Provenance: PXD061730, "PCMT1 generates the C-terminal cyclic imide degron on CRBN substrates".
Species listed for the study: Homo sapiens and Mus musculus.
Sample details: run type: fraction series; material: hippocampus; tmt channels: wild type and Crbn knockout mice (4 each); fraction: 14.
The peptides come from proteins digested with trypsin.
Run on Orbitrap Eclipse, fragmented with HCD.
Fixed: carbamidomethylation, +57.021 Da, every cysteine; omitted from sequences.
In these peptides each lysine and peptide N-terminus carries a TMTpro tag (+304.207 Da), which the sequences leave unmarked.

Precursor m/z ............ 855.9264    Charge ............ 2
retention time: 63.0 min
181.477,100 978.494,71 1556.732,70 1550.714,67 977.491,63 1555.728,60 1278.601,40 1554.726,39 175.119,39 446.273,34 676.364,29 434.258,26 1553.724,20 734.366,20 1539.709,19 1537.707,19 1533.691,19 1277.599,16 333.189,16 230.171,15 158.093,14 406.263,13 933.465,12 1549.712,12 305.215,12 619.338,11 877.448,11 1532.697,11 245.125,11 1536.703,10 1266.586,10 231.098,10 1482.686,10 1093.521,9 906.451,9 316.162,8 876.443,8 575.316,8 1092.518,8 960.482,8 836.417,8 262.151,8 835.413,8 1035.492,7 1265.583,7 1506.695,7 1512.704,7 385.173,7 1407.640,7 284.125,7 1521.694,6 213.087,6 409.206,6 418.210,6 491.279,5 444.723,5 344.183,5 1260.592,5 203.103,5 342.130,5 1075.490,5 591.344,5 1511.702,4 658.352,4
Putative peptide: EGQDTAETEIASR (confidence 99%)
PTMs: only the fixed ones
Monoisotopic mass: 1709.8393 Da
Error: -0.6 ppm
Bond coverage: 12 of 12
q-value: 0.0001
Source protein: MKIAA0044 protein (Ppp2r5c, Q6ZQK4)
Order not fixed by the main ion series: none
Peak labels: 158.093 = y1-NH3 | 175.119 = y1 | 245.125 = y2-NH3 | 262.151 = y2 | 305.215 = intact tag | 316.162 = y3-NH3 | 333.189 = y3 | 344.183 = int TEI | 406.263 = a1 | 434.258 = b1 | 446.273 = y4 | 491.279 = b2 | 575.316 = y5 | 591.344 = a3 | 619.338 = b3 | 658.352 = y6-H2O | 676.364 = y6 | 734.366 = b4 | 835.413 = b5 | 836.417 = b5 M+1 | 876.443 = y8 | 906.451 = b6 | 977.491 = y9 | 978.494 = y9 M+1 | 1035.492 = b7 | 1075.490 = y10-NH3 | 1092.518 = y10 | 1093.521 = y10 M+1 | 1265.583 = b9 | 1266.586 = b9 M+1 | 1277.599 = y12